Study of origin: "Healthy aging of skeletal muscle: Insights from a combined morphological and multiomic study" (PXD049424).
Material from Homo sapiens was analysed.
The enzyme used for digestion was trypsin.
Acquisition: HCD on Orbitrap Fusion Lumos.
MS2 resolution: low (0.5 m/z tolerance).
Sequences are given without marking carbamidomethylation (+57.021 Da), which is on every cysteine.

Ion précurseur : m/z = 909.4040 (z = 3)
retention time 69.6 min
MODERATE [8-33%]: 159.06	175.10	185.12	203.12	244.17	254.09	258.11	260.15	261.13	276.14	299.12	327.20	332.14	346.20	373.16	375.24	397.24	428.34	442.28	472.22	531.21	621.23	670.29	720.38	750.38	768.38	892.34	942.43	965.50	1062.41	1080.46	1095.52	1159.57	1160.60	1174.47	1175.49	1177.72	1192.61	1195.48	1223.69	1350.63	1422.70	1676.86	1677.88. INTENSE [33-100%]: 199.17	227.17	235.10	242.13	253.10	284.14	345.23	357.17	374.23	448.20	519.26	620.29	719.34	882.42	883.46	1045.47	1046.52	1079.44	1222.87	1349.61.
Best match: ILFINNCQMTDDSEYYVTAGDEK (confidence 99%)
Modifications: only the fixed ones
Elemental formula: C117H176N28O43S2
Monoisotopic mass: 2725.1887 Da
Explained intensity: 40%
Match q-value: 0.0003
Species: Homo sapiens
Explained peaks: 199.17 -> a2; 227.17 -> b2; 244.17 -> b4^2+; 258.11 -> y2-18; 260.15 -> y5^2+; 276.14 -> y2; 373.16 -> y3-18; 374.23 -> b3; 448.20 -> y4; 519.26 -> y5; 620.29 -> y6; 621.23 -> y6 iso1; 719.34 -> y7; 720.38 -> y7 iso1; 882.42 -> y8; 883.46 -> y8 iso1; 1045.47 -> y9; 1046.52 -> y9 iso1; 1095.52 -> b18-18^2+; 1159.57 -> b20-18^2+; 1174.47 -> y10; 1175.49 -> y10 iso1